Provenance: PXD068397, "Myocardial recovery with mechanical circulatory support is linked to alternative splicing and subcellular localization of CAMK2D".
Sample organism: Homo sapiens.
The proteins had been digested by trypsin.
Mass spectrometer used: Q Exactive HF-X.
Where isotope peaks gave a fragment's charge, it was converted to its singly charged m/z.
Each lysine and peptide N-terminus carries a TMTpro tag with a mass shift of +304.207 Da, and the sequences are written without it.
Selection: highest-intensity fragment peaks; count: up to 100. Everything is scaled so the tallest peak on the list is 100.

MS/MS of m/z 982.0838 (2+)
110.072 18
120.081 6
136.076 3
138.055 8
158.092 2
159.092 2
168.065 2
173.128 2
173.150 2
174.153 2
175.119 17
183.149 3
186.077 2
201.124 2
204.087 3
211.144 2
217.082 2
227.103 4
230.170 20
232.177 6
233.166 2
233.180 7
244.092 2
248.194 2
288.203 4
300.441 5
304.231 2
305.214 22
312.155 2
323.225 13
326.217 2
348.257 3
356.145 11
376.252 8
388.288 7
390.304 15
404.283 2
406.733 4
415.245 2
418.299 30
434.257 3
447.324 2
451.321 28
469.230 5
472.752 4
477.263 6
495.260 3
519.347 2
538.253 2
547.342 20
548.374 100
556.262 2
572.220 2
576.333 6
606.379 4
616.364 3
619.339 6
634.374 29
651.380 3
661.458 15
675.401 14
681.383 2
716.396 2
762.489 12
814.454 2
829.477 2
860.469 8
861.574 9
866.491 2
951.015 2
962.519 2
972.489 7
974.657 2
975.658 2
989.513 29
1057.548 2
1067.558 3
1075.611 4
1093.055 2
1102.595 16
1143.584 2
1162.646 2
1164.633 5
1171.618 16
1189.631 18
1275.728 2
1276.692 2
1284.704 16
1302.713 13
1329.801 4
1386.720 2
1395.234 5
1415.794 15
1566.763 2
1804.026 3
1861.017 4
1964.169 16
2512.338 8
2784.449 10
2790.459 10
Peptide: IESPEEISLLPK - almost certain, 99%
Monoisotopic mass: 1962.1534 Da; Precursor mass error: -0.2 ppm; Matched intensity: 58%; Bond coverage: 10 of 11; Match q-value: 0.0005; Organism: Homo sapiens; Order not shown by the fragments: P4-E5
Fragment ions: 548.374 is y2; 418.299 is b1; 989.513 is b6; 634.374 is b3; 451.321 is y1; 305.214 is tag ion; 547.342 is b2; 1189.631 is b8; 1102.595 is b7; 1171.618 is b8-H2O; 1284.704 is b9-H2O; 661.458 is y3; 1415.794 is b10; 390.304 is a1; 1302.713 is b9; 356.145 is internal PEE; 861.574 is y5; 860.469 is b5; 469.230 is internal PEEI; 227.103 is internal PE; 606.379 is a3; 1329.801 is y9; 183.149 is internal LP-CO; 616.364 is b3-H2O; 556.262 is internal PEEIS; 173.128 is internal IS-CO; 201.124 is internal IS; 217.082 is internal ES; 975.658 is y6 isotope; 211.144 is internal LP; 519.347 is a2; 974.657 is y6